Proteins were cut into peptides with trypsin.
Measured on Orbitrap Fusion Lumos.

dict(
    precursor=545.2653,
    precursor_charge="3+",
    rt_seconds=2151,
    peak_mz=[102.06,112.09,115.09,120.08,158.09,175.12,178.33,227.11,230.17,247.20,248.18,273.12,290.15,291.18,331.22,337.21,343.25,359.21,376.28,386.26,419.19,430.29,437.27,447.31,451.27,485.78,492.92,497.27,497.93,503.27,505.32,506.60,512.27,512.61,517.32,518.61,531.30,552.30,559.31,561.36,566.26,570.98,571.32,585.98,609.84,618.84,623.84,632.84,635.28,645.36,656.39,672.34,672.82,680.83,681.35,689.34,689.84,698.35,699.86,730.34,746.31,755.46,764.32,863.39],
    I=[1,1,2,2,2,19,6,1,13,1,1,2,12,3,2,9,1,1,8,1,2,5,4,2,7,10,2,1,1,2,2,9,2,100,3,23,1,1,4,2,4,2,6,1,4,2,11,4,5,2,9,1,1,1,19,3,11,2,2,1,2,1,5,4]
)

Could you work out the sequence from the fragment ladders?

At charge 3+, a precursor m/z of 545.2653 gives a neutral mass of 1632.774 Da.

y ladder, starting at 19.018 for water plus a proton, read from the C-terminus:
y1 175.12: +156.10 = R
y2 290.15: +115.03 = D
y3 419.19: +129.04 = E
y4 566.26: +147.07 = F
From the last y ion up to MH+: 1067.52 = an open gap

Stepping through the b ions from the N-terminus, beginning from a proton (1.007):
b1 331.22: +330.21 = T with the terminal +229.16
b2 430.29: +99.07 = V
b3 517.32: +87.03 = S

From b 517.32, y 566.26 and the neutral mass: 551.21 = an open gap

These singly charged ions give only part of the sequence: [TMT6plex]-TVS{551.21}FEDR.

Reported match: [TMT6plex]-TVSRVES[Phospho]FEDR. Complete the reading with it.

RVES[Phospho] weighs 551.210, for the gap of 551.21.
Peptide mass: 1632.771 Da (calculated).

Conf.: very high, 99%
Peak annotations:
mz,ion
102.06,Imm-E
112.09,Imm-R-NH3
120.08,Imm-F
158.09,y1-NH3
175.12,y1
230.17,intact tag
273.12,y2-NH3
290.15,y2
331.22,b1
337.21,b4++
419.19,y3
430.29,b2
451.27,b6++
485.78,b7-H3PO4++
512.61,precursor-H3PO4+++
517.32,b3
559.31,b8-H3PO4++
566.26,y4
623.84,b9-H3PO4++
635.28,y5-H3PO4
656.39,b4-NH3
672.82,b9++
681.35,b10-H3PO4++
730.34,b10++
755.46,b5-NH3
764.32,y6-H3PO4
863.39,y7-H3PO4